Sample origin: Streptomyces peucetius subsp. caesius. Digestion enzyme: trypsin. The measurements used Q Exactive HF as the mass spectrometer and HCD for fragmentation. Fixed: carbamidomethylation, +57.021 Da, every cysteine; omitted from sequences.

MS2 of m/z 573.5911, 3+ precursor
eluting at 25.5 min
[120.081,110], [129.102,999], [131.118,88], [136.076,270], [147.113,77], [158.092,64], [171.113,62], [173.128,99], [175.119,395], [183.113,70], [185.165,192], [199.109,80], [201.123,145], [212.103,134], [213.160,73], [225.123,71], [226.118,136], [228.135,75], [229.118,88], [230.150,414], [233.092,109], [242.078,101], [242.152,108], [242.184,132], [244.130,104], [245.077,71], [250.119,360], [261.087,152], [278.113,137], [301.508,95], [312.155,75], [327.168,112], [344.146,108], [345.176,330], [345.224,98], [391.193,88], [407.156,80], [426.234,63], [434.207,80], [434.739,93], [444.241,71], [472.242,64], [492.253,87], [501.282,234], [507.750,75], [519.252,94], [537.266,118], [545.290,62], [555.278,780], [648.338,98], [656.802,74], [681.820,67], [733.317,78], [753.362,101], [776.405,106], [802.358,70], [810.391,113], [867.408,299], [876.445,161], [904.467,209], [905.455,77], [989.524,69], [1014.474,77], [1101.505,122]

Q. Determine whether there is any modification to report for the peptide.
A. No modifications to list.

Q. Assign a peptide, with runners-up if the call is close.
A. NYEPNSFGGPHQTDR 99%

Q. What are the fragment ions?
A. [(120.081, "immonium F"), (136.076, "immonium Y"), (158.092, "y1-NH3"), (175.119, "y1"), (212.103, "internal GGP"), (250.119, "a2"), (261.087, "b2-NH3"), (278.113, "b2"), (391.193, "y3"), (407.156, "b3"), (434.207, "y8(2+)"), (519.252, "y4"), (656.802, "y12(2+)"), (753.362, "y6"), (810.391, "y7"), (867.408, "y8"), (1014.474, "y9"), (1101.505, "y10")]

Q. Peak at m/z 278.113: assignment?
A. The ion at m/z 278.113 is b2, corresponding to the first 2 residues (NY), charge 1+.